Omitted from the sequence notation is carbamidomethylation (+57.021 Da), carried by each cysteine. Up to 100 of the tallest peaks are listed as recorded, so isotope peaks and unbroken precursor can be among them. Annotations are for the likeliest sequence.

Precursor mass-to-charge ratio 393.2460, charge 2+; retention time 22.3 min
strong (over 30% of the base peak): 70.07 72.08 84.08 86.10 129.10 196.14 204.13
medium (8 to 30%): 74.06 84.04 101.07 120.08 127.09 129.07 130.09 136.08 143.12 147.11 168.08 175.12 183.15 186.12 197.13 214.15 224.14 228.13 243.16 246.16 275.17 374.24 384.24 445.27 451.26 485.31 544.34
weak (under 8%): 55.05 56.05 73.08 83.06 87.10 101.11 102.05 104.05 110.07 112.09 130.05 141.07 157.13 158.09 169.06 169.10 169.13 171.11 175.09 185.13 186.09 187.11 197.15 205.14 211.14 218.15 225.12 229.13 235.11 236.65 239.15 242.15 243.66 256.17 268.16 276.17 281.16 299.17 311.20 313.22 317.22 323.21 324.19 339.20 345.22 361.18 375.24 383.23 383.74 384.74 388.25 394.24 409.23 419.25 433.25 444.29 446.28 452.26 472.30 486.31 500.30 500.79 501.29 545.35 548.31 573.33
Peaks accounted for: 147.11 y1 +K, 204.13 y2 +G, 317.22 y3 +I, 374.24 y4 +G, 445.27 y5 +A, 544.34 y6 +V, 242.15 b2 +QI, 129.10 y1-H2O, 130.09 y1-NH3, 186.12 y2-H2O, 187.11 y2-NH3, 224.14 b2-H2O, 225.12 b2-NH3, 323.21 b3-H2O, 324.19 b3-NH3, 451.26 b5-H2O, 101.07 a1, 214.15 a2, 313.22 a3, 384.24 p-H2O(2+), 129.07 internal-AG, 143.12 internal-VA-CO, 171.11 internal-VA, 228.13 internal-VAG, 72.08 immonium V, 84.04 immonium Q-NH3, 84.08 immonium K-NH3, 86.10 immonium L/I, 101.11 immonium K, 73.08 immonium V isotope, 87.10 immonium L/I isotope, 205.14 y2 isotope, 375.24 y4 isotope, 384.74 p-H2O(2+) isotope, 446.28 y5 isotope, 545.35 y6 isotope
Rank 1: QIVAGIGK (prob. 99%)
Chemical formula: C35H64N10O10 | Theoretical neutral mass: 784.4807 Da | Mass error: -4.1 ppm | Order not shown by the fragments: Q1-I2
Probable second peptide in the scan: QGLPIGAK (2+, m/z 392.24): 186.09 b2, 218.15 y2, 275.17 y3, 299.17 b3, 388.25 y4, 485.31 y5

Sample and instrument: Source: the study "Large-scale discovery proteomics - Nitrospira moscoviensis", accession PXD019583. The sample was taken from Nitrospira moscoviensis. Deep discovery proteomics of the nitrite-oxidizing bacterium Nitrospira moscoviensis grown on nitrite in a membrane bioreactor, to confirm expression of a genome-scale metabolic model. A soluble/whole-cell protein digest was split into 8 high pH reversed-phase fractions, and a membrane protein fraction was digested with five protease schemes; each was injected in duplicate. Sample details: run type: fraction series; strain: M-1; genome: NZ_CP011801.1; material: cells; medium: NOB mineral salts medium with nitrite; setting: membrane bioreactor, steady state; extract: soluble protein fraction, high pH reversed-phase fractionated; fraction: high pH fraction 3. Digest: trypsin. Measurements were performed with Q Exactive as the instrument.